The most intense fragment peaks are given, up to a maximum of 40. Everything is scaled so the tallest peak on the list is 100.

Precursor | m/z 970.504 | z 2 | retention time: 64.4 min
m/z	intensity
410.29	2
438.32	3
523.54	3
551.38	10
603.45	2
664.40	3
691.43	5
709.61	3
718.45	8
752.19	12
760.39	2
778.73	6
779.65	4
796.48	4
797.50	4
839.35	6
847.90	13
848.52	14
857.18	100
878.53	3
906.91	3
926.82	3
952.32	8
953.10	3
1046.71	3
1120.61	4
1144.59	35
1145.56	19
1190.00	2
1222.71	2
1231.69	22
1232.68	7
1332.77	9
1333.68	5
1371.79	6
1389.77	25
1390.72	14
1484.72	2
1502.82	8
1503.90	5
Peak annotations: y5 (603.45) | y6 +D (718.45) | y10 (1144.59) | y11 +S (1231.69) | y12 +T (1332.77) | y13 +G (1389.77) | y14 +I (1502.82) | y14 2+ (752.19) | y16 2+ +PI (857.18) | b5 (438.32) | b6 +I (551.38) | b8 +GT (709.61) | b9 +S (796.48) | b13 (1222.71) | y13-H2O (1371.79) | y14-H2O (1484.72) | y16-H2O 2+ (847.90) | b8-H2O (691.43) | a5 (410.29) | a6 (523.54) | y10 M+1 (1145.56) | y11 M+1 (1232.68) | y12 M+1 (1333.68) | y13 M+1 (1390.72)
Suggested sequence: AGVPIIGTSPESIDLAEDR
Reliability: almost certain
Mods: none
Monoisotopic mass: 1938.9898 Da
Matched intensity: 81%
Backbone bonds with an ion: 8 of 18
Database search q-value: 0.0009
Order not fixed by the main ion series: A1-V3, P4-I5, P10-I13, L15-R19

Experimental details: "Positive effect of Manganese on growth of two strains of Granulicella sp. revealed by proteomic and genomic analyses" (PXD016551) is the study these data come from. Taxonomy: Granulicella sp. The study tests how manganese, the trace element that best enhanced growth, changes the cytosolic proteome of two Acidobacteria strains (Granulicella sp. 5B5 and WH15) isolated from decaying wood. Cultures grown in PSYL5 medium with MnCl2 or without trace elements were harvested at day 4 in triplicate, and protein lanes were cut into gel slices for LC-MS/MS. Cells bead-beaten in TE buffer, cytosolic proteins separated by SDS-PAGE, lanes cut into 10 slices, in-gel trypsin digestion; EASY-nLC II 76 min gradient, LTQ Orbitrap Velos, data-dependent top-20 CID, positive mode. Sample conditions: strain: WH15; genome: CP042596; material: cells (cytosolic protein extract); time: day 4 of growth; medium: PSYL5 medium. Cleaved with trypsin. Fragmentation by CID; spectra measured on LTQ Orbitrap Velos. MS2 resolution: low (0.5 m/z tolerance).